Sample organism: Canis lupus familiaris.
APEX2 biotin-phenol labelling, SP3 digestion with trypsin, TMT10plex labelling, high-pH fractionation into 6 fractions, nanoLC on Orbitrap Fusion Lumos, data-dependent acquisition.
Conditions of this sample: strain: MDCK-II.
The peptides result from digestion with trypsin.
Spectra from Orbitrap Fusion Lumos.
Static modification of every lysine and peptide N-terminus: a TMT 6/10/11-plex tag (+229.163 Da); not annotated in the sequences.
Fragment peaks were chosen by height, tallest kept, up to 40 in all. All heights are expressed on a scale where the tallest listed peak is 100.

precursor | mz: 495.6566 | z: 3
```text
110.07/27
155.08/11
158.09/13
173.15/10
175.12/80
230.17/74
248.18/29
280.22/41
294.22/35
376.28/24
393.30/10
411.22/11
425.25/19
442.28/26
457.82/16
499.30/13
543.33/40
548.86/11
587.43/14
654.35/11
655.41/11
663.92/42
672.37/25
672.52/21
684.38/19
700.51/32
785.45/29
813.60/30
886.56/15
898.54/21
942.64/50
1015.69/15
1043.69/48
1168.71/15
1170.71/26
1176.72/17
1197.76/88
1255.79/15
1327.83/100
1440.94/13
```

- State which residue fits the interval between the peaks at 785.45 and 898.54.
  A difference of 113.09 is observed; it matches leucine or isoleucine (L/I), residue mass 113.08.

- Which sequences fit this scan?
  KIIETPGIR
Confidence: 99%

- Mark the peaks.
  y1+ +R 175.12
y4+ +PGI 442.28
y5+ +T 543.33
y6+ +E 672.37
y7+ +I 785.45
y8+ +I 898.54
b1+ +K 587.43
b1++ 294.22
b2+ +I 700.51
b3+ +I 813.60
b4+ +E 942.64
b5+ +T 1043.69
b7+ +PG 1197.76
y1-NH3+ 158.09
y4-NH3+ 425.25
y6-H2O+ 654.35
a2+ 672.52
a5+ 1015.69
PG internal 155.08
whole tag 230.17

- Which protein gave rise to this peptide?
  Leucine-rich PPR motif-containing protein, mitochondrial (LRPPRC, A0A8C0NJH3), residues 922 to 930.

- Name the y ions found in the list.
  y1, y4, y5, y6, y7 and y8.